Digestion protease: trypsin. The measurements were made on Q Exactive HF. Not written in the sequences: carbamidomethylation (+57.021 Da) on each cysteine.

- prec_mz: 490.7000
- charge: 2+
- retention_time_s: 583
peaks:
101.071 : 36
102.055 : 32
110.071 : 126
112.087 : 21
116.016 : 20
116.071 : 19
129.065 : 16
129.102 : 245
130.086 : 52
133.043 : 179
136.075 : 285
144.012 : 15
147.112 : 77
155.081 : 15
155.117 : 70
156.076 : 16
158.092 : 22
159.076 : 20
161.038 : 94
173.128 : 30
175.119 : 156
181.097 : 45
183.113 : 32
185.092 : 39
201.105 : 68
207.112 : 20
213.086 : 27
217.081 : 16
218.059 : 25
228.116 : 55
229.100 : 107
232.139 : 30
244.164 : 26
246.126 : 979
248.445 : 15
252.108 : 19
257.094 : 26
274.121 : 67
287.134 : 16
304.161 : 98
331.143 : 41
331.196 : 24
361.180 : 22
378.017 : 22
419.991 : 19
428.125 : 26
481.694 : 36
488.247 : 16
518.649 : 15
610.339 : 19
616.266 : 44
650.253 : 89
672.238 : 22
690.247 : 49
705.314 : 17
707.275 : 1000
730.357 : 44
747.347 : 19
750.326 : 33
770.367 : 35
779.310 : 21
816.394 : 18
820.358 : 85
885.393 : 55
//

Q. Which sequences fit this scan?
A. CIGCGEER
ID confidence: high

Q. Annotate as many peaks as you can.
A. 175.119 = y1 | 304.161 = y2 | 650.253 = y5 | 707.275 = y6 | 820.358 = y7 | 274.121 = b2 | 331.143 = b3 | 158.092 = y1-17 | 287.134 = y2-17 | 690.247 = y6-17 | 133.043 = a1 | 246.126 = a2 | 481.694 = precursor-18^2 | 218.059 = internal GC | 102.055 = imm. E | 112.087 = imm. R-17